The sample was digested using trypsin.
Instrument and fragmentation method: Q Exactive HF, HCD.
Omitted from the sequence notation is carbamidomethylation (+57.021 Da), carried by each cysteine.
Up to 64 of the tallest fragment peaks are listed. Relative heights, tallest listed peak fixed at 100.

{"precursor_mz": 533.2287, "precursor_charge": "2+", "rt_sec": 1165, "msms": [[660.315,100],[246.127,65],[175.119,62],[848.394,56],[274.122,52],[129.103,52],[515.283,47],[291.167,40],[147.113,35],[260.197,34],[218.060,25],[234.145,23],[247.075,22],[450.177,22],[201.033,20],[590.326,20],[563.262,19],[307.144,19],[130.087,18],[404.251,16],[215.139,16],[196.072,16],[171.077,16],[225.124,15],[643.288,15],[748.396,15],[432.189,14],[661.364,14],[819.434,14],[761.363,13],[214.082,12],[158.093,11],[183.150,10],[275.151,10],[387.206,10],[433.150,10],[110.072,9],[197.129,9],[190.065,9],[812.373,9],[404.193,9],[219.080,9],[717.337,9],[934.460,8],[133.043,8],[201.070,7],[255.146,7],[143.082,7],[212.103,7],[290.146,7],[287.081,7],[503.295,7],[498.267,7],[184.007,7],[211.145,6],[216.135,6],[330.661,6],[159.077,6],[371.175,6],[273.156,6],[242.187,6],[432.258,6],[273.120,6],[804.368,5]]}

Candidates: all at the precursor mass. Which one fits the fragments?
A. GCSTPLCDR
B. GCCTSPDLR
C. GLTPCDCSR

Answer: A
b and y ions matched: 9 for A, 3 for B and 1 for C.

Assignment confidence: confident, 99%
Peaks accounted for: 133.043 [imm. C(cam)] | 158.093 [y1-17] | 175.119 [y1] | 190.065 [a2] | 218.060 [b2] | 273.120 [y2-17] | 287.081 [b3-18] | 290.146 [y2] | 330.661 [y5^2] | 371.175 [internal PLC] | 433.150 [y3-17] | 450.177 [y3] | 563.262 [y4] | 643.288 [y5-17] | 660.315 [y5] | 761.363 [y6] | 848.394 [y7]
Further peaks fit a co-eluting peptide: MDASASAASVR (2+, m/z 533.26): 247.075 [b2] | 432.258 [y4] | 503.295 [y5] | 590.326 [y6] | 661.364 [y7] | 748.396 [y8] | 819.434 [y9] | 934.460 [y10]